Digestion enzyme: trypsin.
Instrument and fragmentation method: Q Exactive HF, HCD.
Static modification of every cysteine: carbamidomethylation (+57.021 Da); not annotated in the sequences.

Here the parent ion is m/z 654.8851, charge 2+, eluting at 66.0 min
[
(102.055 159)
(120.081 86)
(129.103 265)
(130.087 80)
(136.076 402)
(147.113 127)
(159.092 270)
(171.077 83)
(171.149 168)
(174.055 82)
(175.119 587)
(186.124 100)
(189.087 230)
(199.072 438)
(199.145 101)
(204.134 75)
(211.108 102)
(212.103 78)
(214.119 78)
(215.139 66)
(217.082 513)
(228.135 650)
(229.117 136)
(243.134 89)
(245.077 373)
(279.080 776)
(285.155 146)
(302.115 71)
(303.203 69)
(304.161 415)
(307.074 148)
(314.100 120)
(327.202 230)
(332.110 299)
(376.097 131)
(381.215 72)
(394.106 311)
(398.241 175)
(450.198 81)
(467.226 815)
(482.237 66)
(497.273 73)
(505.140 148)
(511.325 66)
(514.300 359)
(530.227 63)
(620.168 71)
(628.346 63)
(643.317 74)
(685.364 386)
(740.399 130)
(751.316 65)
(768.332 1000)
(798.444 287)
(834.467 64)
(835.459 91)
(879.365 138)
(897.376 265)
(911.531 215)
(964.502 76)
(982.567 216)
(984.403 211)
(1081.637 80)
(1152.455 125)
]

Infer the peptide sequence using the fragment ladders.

In neutral form, the 2+ precursor at m/z 654.8851 has a mass of 1307.756 Da.

y ladder, read from the C-terminal end, beginning with water plus a proton (19.018):
y1 147.113: +128.095 = K
y2 204.134: +57.021 = G
y3 303.203: +99.069 = V
y5 514.300: +211.097 = a gap, perhaps N + P
y6 628.346: +114.046 = N
y7 685.364: +57.018 = G
y8 798.444: +113.080 = L/I
y9 911.531: +113.087 = L/I
y10 982.567: +71.036 = A
y11 1081.637: +99.070 = V
Delta (MH+ - last y): 227.13 = a gap, perhaps A + R, or L/I + N, or Q + V

The b ions, taken from the N-terminus, build up from a proton (1.007):
b2 228.135: +227.128 = a gap, perhaps A + R, or L/I + N, or Q + V
b3 327.202: +99.067 = V
b4 398.241: +71.039 = A
b5 511.325: +113.084 = L/I

Putting the steps together: (227.128 Da)VALLGN(211.097 Da)VGK. This is not a full sequence. I and L are not distinguished.

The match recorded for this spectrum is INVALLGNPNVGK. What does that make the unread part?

- IN: calculated 227.127, observed 227.128
- PN: calculated 211.096, observed 211.097
Calculated mass 1307.756 Da; observed 1307.756 Da.

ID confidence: confident, 99%
What each peak is: b2 at 228.135, y7 at 685.364, y5 at 514.300, y8 at 798.444, y1-H2O at 129.103, b3 at 327.202, y10 at 982.567, y9 at 911.531, b4 at 398.241, internal NVA at 285.155, y1 at 147.113, b2-NH3 at 211.108, y2-H2O at 186.124, y1-NH3 at 130.087, y11 at 1081.637, y2 at 204.134, y5-NH3 at 497.273, b4-NH3 at 381.215, y3 at 303.203, b5 at 511.325, y6 at 628.346